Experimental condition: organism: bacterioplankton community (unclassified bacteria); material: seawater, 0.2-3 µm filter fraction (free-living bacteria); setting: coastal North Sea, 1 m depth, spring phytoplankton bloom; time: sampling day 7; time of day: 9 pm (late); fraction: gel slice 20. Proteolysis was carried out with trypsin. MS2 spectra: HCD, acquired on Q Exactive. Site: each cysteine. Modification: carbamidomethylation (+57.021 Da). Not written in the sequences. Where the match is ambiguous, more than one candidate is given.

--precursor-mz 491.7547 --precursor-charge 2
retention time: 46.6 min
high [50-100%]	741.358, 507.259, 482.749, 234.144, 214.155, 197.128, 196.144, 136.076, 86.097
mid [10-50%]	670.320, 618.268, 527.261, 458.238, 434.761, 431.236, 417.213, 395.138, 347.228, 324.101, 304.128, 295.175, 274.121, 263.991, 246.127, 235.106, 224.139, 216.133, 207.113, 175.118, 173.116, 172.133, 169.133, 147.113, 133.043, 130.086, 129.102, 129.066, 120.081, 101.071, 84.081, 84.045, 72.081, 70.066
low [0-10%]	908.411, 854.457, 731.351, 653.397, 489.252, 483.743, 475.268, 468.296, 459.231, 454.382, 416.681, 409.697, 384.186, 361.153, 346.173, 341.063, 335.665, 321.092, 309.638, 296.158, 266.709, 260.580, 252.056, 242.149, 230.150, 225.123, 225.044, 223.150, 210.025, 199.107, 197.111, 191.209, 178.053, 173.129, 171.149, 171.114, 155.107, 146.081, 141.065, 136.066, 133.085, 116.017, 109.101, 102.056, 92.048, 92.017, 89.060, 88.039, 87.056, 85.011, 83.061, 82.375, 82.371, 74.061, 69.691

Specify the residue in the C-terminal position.
K (lysine).

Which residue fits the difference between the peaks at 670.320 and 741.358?
The spacing of 71.038 matches alanine (A), whose residue mass is 71.037.

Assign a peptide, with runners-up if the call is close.
QIAYCISK (almost certain, 99%)

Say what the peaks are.
84.045 Q-NH3 immonium; 84.081 K-NH3 immonium; 86.097 L/I immonium; 101.071 a1; 129.102 y1-H2O; 130.086 y1-NH3; 133.043 C(cam) immonium; 136.076 Y immonium; 147.113 y1; 207.113 internal-AY-CO; 214.155 a2; 216.133 y2-H2O; 224.139 b2-H2O; 225.123 b2-NH3; 234.144 y2; 235.106 internal-AY; 242.149 b2; 246.127 internal-CI-CO; 274.121 internal-CI; 295.175 b3-H2O; 296.158 b3-NH3; 324.101 internal-YC; 335.665 y5++; 347.228 y3; 361.153 internal-CIS; 395.138 internal-AYC; 458.238 b4-H2O; 482.749 parent-H2O++; 489.252 y4-H2O; 507.259 y4; 618.268 b5-H2O; 670.320 y5; 731.351 b6-H2O; 741.358 y6

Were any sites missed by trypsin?
Missed sites: 0.

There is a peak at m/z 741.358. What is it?
Peak m/z 741.358 -> y6: the last 6 residues (AYCISK), charge 1+.